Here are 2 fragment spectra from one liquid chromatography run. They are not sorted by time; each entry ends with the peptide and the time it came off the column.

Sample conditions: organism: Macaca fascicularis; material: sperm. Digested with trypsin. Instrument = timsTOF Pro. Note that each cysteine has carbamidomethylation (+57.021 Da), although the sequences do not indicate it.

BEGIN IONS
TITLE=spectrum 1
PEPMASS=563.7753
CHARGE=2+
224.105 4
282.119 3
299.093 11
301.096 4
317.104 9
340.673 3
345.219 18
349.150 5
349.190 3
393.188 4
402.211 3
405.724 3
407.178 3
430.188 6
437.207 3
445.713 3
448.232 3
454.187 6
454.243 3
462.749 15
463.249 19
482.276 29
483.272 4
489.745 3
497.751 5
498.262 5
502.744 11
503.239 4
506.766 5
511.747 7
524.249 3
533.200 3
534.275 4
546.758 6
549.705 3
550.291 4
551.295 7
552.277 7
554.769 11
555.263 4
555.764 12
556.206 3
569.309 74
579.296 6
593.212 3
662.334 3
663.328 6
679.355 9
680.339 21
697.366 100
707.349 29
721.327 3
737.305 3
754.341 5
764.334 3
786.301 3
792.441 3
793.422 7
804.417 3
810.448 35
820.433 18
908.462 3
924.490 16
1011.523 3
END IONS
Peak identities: y3 at 345.219; y4 at 482.276; y5 at 569.309; y6 at 697.366; y6++ at 349.190; y7 at 810.448; y7++ at 405.724; y8 at 924.490; y8++ at 462.749; y9 at 1011.523; b3 at 317.104; b4 at 430.188; y5-H2O at 551.295; y5-NH3 at 552.277; y6-H2O at 679.355; y6-NH3 at 680.339; y6-NH3++ at 340.673; y7-H2O at 792.441; y7-NH3 at 793.422; y9-NH3++ at 497.751; b3-H2O at 299.093; precursor-H2O++ at 554.769; precursor-NH3++ at 555.263
Best match: N(deam)SNLQSHGIR (0.98)
RT (min): 5.9

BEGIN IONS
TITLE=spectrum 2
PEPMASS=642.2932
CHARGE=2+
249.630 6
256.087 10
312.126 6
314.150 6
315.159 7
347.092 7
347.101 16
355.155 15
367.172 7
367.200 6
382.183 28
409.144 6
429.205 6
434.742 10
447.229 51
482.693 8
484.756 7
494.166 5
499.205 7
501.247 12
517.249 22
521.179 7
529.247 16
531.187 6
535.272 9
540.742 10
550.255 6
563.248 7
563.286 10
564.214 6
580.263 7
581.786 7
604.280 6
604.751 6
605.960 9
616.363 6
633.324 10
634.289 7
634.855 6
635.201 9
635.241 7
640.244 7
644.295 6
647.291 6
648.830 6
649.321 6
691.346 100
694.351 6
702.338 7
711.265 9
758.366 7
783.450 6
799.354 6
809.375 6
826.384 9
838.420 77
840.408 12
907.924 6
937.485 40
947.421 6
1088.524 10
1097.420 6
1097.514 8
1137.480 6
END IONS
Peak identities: y3 at 447.229; y5 at 691.346; y6 at 838.420; y7 at 937.485; y8 at 1097.514; b3 at 347.101; b9 at 1137.480; y8-NH3++ at 540.742; int(PFH) at 382.183
Best match: GECVFPFHYK (0.99)
RT (min): 38.9